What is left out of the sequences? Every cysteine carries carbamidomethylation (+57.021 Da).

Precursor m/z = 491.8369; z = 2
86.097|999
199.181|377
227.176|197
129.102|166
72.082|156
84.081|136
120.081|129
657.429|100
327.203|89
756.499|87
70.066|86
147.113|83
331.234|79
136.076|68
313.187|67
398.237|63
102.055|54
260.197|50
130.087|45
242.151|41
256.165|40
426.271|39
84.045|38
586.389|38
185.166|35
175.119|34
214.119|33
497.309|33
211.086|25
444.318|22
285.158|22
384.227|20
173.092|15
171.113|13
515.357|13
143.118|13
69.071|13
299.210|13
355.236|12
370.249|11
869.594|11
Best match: ILVAAAIALK
Reliability: 99%
Elemental formula: C47H87N11O11; Calculated monoisotopic mass: 981.6587 Da; Cleavages seen: 8 of 9; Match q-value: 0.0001; Precursor neutral mass: 981.659 Da; Residues the ladder does not order: none
Annotation: imm V 72.082; imm K-NH3 84.081; imm L/I 86.097; y1-H2O 129.102; y1-NH3 130.087; internal VA-CO 143.118; y1 147.113; internal VA 171.113; a2 199.181; internal AAA 214.119; b2 227.176; internal VAA 242.151; internal AAI 256.165; y2 260.197; internal VAAA 313.187; internal AAAI 327.203; y3 331.234; internal LVAA 355.236; y4 444.318; y5 515.357; y6 586.389; y7 657.429; y8 756.499

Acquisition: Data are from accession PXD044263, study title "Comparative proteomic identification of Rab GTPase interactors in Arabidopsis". Source species: Arabidopsis thaliana. Experimental condition: strain: Col-0; material: roots; treatment: naphthyl acetic acid; dose: 5 µM; time: 3 days after treatment (17 days growth); medium: 0.3x Murashige and Skoog, 1% sucrose, liquid; extract: anti-GFP co-immunoprecipitation of crosslinked microsomes. The proteins underwent trypsin digestion. Data were collected on Q Exactive.